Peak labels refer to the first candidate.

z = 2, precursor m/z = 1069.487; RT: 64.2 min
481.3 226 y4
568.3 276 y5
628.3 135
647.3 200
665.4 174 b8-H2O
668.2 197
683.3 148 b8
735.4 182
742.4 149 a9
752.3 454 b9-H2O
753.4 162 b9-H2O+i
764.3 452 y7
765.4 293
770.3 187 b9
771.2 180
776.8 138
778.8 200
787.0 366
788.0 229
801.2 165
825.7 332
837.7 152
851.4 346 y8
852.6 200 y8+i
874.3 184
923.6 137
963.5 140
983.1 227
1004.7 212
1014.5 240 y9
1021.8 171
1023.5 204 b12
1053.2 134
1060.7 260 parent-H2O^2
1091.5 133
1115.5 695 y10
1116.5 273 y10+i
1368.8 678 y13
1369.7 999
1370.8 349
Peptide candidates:
1. SSGGSGSYSPGVTYSPVSGYNK, probability 0.90
PTMs: none | Elemental formula: C92H136N24O35 | Monoisotopic mass: 2136.9600 Da | Matched intensity: 48% | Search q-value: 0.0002 | Protein: Transmembrane protein 209 (TMEM209, Q96SK2) | Organism: Homo sapiens | Order not fixed by the main ion series: S1-Y8, P10-V12, P16-V17, G19-K22

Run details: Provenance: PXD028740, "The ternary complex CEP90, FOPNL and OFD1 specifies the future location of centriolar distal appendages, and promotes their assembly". Species of origin: Homo sapiens. Sample conditions: strain: HEK293 Flp-In T-REx; material: centrosome-nucleus complexes; extract: streptavidin pull-down (BioID). The protein sample was treated with trypsin for digestion. Note that the data were acquired on Orbitrap Fusion with CID fragmentation. Expect fragment mass errors of up to 0.5 m/z.